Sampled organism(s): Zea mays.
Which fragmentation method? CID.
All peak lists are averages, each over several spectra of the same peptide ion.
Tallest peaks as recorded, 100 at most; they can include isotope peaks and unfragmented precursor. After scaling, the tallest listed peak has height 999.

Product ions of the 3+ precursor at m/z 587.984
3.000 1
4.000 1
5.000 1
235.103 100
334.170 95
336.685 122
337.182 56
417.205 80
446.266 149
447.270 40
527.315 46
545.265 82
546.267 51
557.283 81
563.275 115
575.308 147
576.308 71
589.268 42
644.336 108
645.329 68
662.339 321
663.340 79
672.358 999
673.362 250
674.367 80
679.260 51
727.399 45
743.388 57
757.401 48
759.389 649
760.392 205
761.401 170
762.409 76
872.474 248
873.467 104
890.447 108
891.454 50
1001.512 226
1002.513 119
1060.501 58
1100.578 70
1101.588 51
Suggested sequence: SFVTQVVEISPESIAR
Probability correct: 99%
PTMs: none; Elemental formula: C78H128N20O26; Cleavages seen: 10 of 15; Order taken from the database: S1-F2, T4-Q5, S13-R16
Marked peaks: 235.103: b2; 334.170: b3; 336.685: y6²⁺; 337.182: y6²⁺+i; 417.205: b4-H2O; 446.266: y4; 447.270: y4+i; 545.265: b5-H2O; 546.267: b5-H2O+i; 563.275: b5; 575.308: y5; 576.308: y5+i; 644.336: b6-H2O; 645.329: b6-H2O+i; 662.339: b6; 663.340: b6+i; 672.358: y6; 673.362: y6+i; 674.367: y6+2i; 743.388: b7-H2O; 759.389: y7; 760.392: y7+i; 761.401: y7+2i; 762.409: y7+3i; 872.474: y8; 873.467: y8+i; 890.447: b8; 891.454: b8+i; 1001.512: y9; 1002.513: y9+i; 1100.578: y10; 1101.588: y10+i